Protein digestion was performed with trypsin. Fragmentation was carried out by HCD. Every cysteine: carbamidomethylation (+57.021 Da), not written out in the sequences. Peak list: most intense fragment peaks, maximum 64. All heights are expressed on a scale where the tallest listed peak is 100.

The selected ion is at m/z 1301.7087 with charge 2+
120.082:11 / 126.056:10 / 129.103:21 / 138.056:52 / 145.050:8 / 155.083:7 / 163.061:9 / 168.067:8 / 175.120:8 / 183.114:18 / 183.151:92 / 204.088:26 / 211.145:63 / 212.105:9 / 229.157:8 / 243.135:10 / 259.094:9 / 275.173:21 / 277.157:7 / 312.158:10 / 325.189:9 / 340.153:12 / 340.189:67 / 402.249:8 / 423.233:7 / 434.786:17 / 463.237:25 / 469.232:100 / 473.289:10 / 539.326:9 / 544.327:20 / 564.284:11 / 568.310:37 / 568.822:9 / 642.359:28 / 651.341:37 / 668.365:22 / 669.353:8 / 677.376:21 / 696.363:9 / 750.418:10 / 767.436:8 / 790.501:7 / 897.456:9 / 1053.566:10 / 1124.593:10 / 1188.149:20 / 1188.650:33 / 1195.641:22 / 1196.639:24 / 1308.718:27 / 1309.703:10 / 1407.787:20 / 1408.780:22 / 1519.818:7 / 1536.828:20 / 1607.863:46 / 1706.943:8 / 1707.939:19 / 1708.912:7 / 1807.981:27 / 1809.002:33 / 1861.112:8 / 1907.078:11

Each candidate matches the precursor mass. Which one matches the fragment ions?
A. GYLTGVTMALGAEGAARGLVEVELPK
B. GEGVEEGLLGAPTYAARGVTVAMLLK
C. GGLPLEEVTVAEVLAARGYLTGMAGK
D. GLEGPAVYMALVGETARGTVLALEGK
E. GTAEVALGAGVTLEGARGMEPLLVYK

GGLPLEEVTVAEVLAARGYLTGMAGK, option C. The matched b and y ions number 0 for A, 0 for B, 18 for C, 0 for D and 0 for E.

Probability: 99%
What each peak is: 469.232: int PLEE, 340.189: int PLE, 1607.863: y16, 1188.650: y23^2 iso1, 1308.718: y13, 1807.981: y18, 463.237: y5, 1196.639: b12 iso1, 1195.641: b12, 668.365: a7, 1408.780: b14 iso1, 129.103: y1-H2O, 275.173: y3, 677.376: y7, 1536.828: y15, 1407.787: b14, 1188.149: y23^2, 1907.078: y19, 564.284: y6, 1053.566: y10, 1124.593: y11, 897.456: y9, 696.363: b7, 325.189: b4, 1706.943: y17, 669.353: int PLEEVT, 1519.818: y15-NH3